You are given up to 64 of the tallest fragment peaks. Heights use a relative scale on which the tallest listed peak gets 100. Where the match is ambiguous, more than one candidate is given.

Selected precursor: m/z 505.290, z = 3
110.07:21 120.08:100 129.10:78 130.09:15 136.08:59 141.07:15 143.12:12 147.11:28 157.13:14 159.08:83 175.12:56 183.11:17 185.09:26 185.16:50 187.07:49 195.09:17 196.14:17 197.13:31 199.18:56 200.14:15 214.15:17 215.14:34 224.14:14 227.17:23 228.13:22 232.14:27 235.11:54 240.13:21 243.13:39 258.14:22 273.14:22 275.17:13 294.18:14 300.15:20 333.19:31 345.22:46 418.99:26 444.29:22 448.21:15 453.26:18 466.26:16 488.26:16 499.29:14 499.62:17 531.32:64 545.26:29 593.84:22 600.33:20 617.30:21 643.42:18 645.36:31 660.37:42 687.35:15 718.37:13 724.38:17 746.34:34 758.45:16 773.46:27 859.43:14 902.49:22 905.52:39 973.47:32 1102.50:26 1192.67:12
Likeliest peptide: QLLEKELESVGIR
Confidence: very high, 99%
Calculated mass: 1512.8512 Da; Explained intensity: 20%; Backbone bonds with an ion: 7 of 12; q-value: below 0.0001
Explained peaks: 175.12 (y1+); 345.22 (y3+); 444.29 (y4+); 531.32 (y5+); 660.37 (y6+); 773.46 (y7+); 902.49 (y8+); 224.14 (b2-H2O+); 466.26 (b4-H2O+); 724.38 (b6-NH3+); 214.15 (a2+); 499.29 (p-H2O+++); 499.62 (p-NH3+++)
Probably co-isolated: DALIENLEEGHFK, 3+, precursor 505.59. Ions: 147.11 (y1+); 187.07 (b2+); 294.18 (y2+); 300.15 (b3+); 488.26 (y4+); 617.30 (y5+); 746.34 (y6+); 859.43 (y7+); 973.47 (y8+)

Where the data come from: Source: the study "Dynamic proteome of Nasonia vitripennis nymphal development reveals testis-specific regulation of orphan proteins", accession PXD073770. The sample comes from Nasonia vitripennis. Enzymatic digestion was performed using trypsin. Acquisition instrument: Q Exactive HF.